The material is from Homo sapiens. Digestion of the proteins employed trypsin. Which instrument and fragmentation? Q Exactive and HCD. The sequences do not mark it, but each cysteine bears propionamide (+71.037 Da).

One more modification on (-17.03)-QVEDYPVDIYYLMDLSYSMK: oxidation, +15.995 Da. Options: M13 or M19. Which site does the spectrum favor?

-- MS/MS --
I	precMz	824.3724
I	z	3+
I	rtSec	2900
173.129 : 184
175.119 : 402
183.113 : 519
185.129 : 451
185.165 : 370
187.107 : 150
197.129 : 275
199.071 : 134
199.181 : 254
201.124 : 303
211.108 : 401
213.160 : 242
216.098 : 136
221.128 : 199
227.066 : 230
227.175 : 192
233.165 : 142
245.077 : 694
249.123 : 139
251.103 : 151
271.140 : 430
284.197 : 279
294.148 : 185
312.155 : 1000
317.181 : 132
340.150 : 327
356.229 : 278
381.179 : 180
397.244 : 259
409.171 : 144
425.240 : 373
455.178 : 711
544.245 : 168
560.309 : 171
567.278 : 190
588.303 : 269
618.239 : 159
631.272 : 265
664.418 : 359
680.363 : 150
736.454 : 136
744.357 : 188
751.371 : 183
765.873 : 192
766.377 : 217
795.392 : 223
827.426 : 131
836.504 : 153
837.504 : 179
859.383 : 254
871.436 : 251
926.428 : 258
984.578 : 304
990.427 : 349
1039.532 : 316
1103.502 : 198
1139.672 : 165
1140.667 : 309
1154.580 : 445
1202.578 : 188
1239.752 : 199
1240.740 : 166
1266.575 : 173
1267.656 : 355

The modification is placed on M19, which gives (-17.03)-QVEDYPVDIYYLMDLSYSM(+15.99)K. A fit to y5 at 631.272, y6 at 744.357 and y7 at 859.383 is obtained with M19 and not with M13.

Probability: 0.99
Peak identities: a2 = 183.113, b2 = 211.108, y2 = 294.148, a3 = 312.155, y3-64 = 317.181, b3 = 340.150, y3 = 381.179, internal PVDI = 425.240, b4 = 455.178, y4 = 544.245, y5-64 = 567.278, internal PVDIY = 588.303, b5 = 618.239, y5 = 631.272, y6-64 = 680.363, y6 = 744.357, internal PVDIYY = 751.371, y7-64 = 795.392, y7 = 859.383, y8-64 = 926.428, y8 = 990.427, y9 = 1103.502, y10-64 = 1202.578, y10 = 1266.575